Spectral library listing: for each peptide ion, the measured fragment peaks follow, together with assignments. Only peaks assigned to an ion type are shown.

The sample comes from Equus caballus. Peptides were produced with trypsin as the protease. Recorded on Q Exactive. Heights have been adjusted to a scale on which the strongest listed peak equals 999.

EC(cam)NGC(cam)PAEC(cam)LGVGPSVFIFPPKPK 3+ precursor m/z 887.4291
102.056, 86 <a_1>
120.081, 209 <immonium F>
129.103, 283 <y_1-H2O>
133.043, 182 <immonium C(cam)>
141.103, 96 <PA-CO internal>
147.113, 49 <y_1>
155.082, 102 <GP internal>
157.097, 56 <GV internal>
167.082, 59 <PS-H2O internal>
169.097, 130 <PA internal>
172.072, 71 <NG internal>
185.092, 49 <PS internal>
217.134, 56 <FP-CO internal>
224.103, 106 <GPS-H2O internal>
226.155, 263 <y_2-H2O>
242.113, 48 <GPS internal>
244.166, 237 <y_2>
245.129, 50 <FP internal>
246.127, 68 <C(cam)L-CO internal>
262.086, 53 <a_2>
266.150, 69 <PSV-H2O internal>
272.070, 177 <b_2-H2O>
274.123, 70 <C(cam)L internal>
284.161, 65 <PSV internal>
290.081, 151 <b_2>
298.140, 212 <PAE internal>
323.208, 590 <PPK internal>
331.144, 68 <C(cam)LG internal>
332.103, 110 <C(cam)NG internal>
372.261, 53 <y_3>
386.113, 109 <b_3-H2O>
443.135, 329 <b_4-H2O>
458.171, 165 <C(cam)PAE internal>
469.314, 115 <y_4>
470.277, 70 <FPPK internal>
566.367, 999 <y_5>
571.255, 60 <PAEC(cam)L internal>
621.176, 78 <b_5>
628.276, 84 <PAEC(cam)LG internal>
713.435, 233 <y_6>
826.517, 73 <y_7>
973.587, 161 <y_8>
1256.740, 136 <y_11>
1313.765, 230 <y_12>
1412.836, 43 <y_13>
1469.857, 130 <y_14>
Assignment confidence: very strong

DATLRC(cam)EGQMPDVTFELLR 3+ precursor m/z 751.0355
101.072, 175 <immonium Q>
104.053, 468 <immonium M>
120.081, 331 <immonium F>
133.043, 109 <immonium C(cam)>
159.077, 298 <a_2>
175.119, 406 <y_1>
185.092, 201 <PD-CO internal>
186.087, 104 <GQ internal>
187.072, 271 <b_2>
213.087, 705 <PD internal>
270.109, 91 <b_3-H2O>
271.177, 42 <y_2-NH3>
288.120, 134 <b_3>
288.203, 84 <y_2>
290.081, 79 <C(cam)E internal>
312.156, 178 <PDV internal>
401.288, 127 <y_3>
413.203, 88 <PDVT internal>
516.232, 43 <b_9^2>
530.328, 134 <y_4>
545.301, 106 <y_9^2>
557.305, 74 <b_5>
677.399, 222 <y_5>
778.447, 510 <y_6>
846.383, 125 <b_7>
877.515, 537 <y_7>
903.399, 194 <b_8>
992.541, 251 <y_8>
1003.461, 260 <a_9>
1031.459, 674 <b_9>
1089.596, 999 <y_9>
1134.505, 354 <a_10>
1162.498, 210 <b_10>
1220.630, 70 <y_10>
Assignment confidence: very strong